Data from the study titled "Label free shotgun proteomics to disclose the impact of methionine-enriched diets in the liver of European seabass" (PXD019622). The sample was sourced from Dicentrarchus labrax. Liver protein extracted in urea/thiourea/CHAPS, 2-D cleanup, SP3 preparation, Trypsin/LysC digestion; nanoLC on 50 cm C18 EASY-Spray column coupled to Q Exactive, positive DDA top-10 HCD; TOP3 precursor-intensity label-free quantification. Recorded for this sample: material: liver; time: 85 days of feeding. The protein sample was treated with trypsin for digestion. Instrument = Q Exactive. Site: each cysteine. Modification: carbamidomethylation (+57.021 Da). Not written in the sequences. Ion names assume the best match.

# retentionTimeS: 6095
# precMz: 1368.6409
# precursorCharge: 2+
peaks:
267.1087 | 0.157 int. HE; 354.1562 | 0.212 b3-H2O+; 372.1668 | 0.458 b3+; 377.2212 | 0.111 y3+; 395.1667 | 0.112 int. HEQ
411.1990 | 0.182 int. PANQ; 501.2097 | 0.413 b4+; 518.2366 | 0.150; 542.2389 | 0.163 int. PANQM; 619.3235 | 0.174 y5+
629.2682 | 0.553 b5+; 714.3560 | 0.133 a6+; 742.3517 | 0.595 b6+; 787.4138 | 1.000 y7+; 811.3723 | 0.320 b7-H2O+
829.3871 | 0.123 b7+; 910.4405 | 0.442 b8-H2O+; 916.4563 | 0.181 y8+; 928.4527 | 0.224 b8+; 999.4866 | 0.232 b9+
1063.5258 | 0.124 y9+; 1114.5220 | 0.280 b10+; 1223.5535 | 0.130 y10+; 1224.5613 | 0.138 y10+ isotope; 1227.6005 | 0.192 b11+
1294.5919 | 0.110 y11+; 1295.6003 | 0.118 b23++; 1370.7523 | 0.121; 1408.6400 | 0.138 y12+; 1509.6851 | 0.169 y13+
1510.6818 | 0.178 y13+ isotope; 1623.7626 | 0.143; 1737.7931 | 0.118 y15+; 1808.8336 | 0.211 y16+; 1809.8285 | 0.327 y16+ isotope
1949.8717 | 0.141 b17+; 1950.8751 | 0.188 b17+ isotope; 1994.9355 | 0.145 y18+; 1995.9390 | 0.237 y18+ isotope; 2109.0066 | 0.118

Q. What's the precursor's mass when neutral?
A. Taking the proton mass 1.00728 off the m/z and then multiplying by 2 gives 2735.267 Da.

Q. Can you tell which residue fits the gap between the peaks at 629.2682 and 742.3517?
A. Peak-to-peak difference 113.0835; matches leucine or isoleucine (L/I), residue mass 113.0841.

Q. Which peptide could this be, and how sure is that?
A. AYHEQLSVADITNACFEPANQMVK
Est. probability: 99%

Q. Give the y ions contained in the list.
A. y3, y5, y7, y8, y9, y10, y11, y12, y13, y15, y16 and y18.